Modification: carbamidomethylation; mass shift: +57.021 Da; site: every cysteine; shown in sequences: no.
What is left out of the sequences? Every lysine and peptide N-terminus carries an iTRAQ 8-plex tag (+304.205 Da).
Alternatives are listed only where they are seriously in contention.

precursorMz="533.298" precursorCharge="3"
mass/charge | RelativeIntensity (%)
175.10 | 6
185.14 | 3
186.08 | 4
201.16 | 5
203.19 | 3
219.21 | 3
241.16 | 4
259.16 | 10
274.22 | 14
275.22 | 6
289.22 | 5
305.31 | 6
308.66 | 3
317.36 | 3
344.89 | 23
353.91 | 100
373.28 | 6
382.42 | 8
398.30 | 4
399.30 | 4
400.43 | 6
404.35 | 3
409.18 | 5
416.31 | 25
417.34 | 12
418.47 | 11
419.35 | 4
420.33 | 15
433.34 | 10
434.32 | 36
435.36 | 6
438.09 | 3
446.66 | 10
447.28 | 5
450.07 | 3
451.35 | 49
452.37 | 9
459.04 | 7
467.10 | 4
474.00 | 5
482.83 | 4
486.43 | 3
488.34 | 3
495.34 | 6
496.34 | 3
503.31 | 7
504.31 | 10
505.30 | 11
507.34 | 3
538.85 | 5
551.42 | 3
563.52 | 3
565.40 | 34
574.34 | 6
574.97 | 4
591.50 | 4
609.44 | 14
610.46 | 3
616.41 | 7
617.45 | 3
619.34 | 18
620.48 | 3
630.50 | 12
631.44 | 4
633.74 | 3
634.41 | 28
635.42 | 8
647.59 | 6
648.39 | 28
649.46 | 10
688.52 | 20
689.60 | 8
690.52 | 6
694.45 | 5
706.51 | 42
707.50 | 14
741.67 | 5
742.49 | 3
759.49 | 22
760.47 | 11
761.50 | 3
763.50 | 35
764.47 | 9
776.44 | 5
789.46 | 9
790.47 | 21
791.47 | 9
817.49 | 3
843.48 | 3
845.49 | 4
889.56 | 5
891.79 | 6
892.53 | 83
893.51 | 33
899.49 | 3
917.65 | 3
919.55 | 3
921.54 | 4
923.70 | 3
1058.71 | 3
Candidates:
1) ESIEEPSAK (99%)
Mods: only the fixed ones; Elemental formula: C55[13C]14H116N16[15N]2O24; Backbone bonds with an ion: 6 of 8; Precursor neutral mass: 1596.872 Da; Residues whose order the peaks leave open: S2-I3, S7-A8
Ion assignments: 451.35 y1, 609.44 y3, 706.51 y4, 353.91 y4(2+), 482.83 y6(2+), 434.32 b1, 634.41 b3, 763.50 b4, 382.42 b4(2+), 892.53 b5, 446.66 b5(2+), 495.34 b6(2+), 433.34 y1-H2O, 505.30 y2-NH3, 688.52 y4-H2O, 344.89 y4-H2O(2+), 503.31 b2-H2O, 616.41 b3-H2O, 565.40 b8-H2O(2+), 504.31 y2-H2O or b2-NH3, 435.36 b1 iso1, 452.37 y1 iso1, 610.46 y3 iso1, 617.45 b3-H2O iso1, 635.42 b3 iso1, 689.60 y4-H2O iso1, 707.50 y4 iso1, 764.47 b4 iso1, 893.51 b5 iso1

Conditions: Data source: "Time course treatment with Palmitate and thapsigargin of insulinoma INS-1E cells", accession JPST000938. Species of origin: Rattus rattus. Conditions of this sample: material: INS-1E insulinoma cells; strain: INS-1E. Peptides were produced with trypsin as the protease. The measurements used LTQ Orbitrap Velos as the mass spectrometer and CID for fragmentation. The fragment scans are low resolution (about ±0.5 m/z).